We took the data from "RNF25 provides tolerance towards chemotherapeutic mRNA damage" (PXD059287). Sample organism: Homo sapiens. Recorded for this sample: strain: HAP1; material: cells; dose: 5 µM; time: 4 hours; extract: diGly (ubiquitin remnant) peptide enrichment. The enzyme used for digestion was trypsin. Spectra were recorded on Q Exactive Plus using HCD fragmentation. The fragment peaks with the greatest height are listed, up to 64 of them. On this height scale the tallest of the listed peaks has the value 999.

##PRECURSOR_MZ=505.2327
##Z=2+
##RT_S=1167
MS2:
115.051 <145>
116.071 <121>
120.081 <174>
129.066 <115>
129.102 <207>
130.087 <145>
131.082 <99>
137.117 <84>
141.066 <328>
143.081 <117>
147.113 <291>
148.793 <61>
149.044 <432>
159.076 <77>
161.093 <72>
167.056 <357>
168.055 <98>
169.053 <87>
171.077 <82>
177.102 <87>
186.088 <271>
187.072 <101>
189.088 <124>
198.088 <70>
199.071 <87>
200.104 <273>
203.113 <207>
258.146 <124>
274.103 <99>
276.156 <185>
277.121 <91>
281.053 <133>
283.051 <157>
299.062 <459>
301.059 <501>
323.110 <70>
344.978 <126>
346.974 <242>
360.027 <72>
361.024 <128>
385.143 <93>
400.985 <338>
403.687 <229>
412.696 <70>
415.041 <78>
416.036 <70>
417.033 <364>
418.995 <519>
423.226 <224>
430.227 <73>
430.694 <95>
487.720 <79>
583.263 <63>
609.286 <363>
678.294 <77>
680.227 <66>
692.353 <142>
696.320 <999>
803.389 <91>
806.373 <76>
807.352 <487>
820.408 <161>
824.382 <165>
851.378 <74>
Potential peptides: {"GGAQSGEFEK": "99%"}
Theoretical neutral mass: 1008.4512 Da
Mass error: -0.4 ppm
Matched intensity: 36%
Bonds covered: 7 of 9
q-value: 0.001
From protein: Adenomatous polyposis coli protein (APC, P25054)
Protein's organism: Homo sapiens
Peak annotations: 115.051 = b2; 120.081 = immonium F; 129.102 = y1-H2O; 130.087 = y1-NH3; 147.113 = y1; 186.088 = b3; 258.146 = y2-H2O; 274.103 = int. SGE; 276.156 = y2; 403.687 = y7-H2O^2; 412.696 = y7^2; 423.226 = y3; 609.286 = y5; 696.320 = y6; 806.373 = y7-H2O; 807.352 = y7-NH3; 824.382 = y7